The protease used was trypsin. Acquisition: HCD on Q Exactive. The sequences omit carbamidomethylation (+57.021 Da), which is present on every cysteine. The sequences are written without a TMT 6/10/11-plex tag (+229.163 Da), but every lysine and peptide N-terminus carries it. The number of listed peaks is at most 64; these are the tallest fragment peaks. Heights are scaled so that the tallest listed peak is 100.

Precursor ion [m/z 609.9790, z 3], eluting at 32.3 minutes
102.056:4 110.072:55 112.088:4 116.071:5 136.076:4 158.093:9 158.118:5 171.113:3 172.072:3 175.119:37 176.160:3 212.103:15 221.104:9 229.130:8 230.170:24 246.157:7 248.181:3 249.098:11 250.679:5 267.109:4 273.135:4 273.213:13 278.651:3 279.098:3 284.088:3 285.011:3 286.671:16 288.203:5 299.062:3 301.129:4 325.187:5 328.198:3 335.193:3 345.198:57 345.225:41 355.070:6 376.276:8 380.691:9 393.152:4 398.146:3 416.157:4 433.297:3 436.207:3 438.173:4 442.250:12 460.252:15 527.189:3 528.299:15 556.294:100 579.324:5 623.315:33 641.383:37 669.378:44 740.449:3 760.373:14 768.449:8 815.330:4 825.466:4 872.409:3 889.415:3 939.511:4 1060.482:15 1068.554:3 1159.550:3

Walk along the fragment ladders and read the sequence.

The neutral mass calculated from the precursor m/z 609.9790 and charge 3+ is 1826.915 Da.

y series read C-terminus first; origin at water plus a proton (19.018):
y1 175.119: +156.101 = R
y2 246.157: +71.038 = A
y3 345.225: +99.068 = V
y4 460.252: +115.027 = D
y5 623.315: +163.063 = Y
y6 760.373: +137.058 = H
y7 889.415: +129.042 = E
y9 1060.482: +171.067 = tentatively G + N, order unknown
y10 1159.550: +99.068 = V
MH+ exceeds the last y ion by 668.37, corresponding to a gap that this step does not resolve

The b-ion series, read from the N-terminus, with a start of 1.007 (one proton):
b1 345.198: +344.191 = D with the terminal +229.16
b2 442.250: +97.052 = P
b3 556.294: +114.044 = N
b4 669.378: +113.084 = L/I
b5 768.449: +99.071 = V
b6 825.466: +57.017 = G
b7 939.511: +114.045 = N
b8 1068.554: +129.043 = E

DPNIVGNEHYDVAR is the matched peptide, and its calculated mass is 1826.911 Da. The ladders do not distinguish L from I.

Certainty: 99%
Peaks accounted for: 556.294 b3, 345.198 b1, 110.072 imm. H, 669.378 b4, 345.225 y3, 175.119 y1, 641.383 a4, 623.315 y5, 230.170 intact tag, 528.299 a3, 212.103 PN internal, 460.252 y4, 1060.482 y9, 760.373 y6, 442.250 b2, 249.098 EH-H2O internal, 158.093 y1-NH3, 380.691 y6²⁺, 768.449 b5, 229.130 y2-NH3, 246.157 y2, 325.187 PNI internal, 136.076 imm. Y, 416.157 HYD internal, 112.088 imm. R-NH3, 273.135 HY-CO internal, 301.129 HY internal, 267.109 EH internal, 825.466 b6, 102.056 imm. E, 939.511 b7, 438.173 GNEH internal, 1159.550 y10, 172.072 GN internal, 1068.554 b8, 436.207 y7-H2O²⁺, 889.415 y7, 279.098 YD internal, 328.198 y3-NH3, 171.113 VA internal, 740.449 a5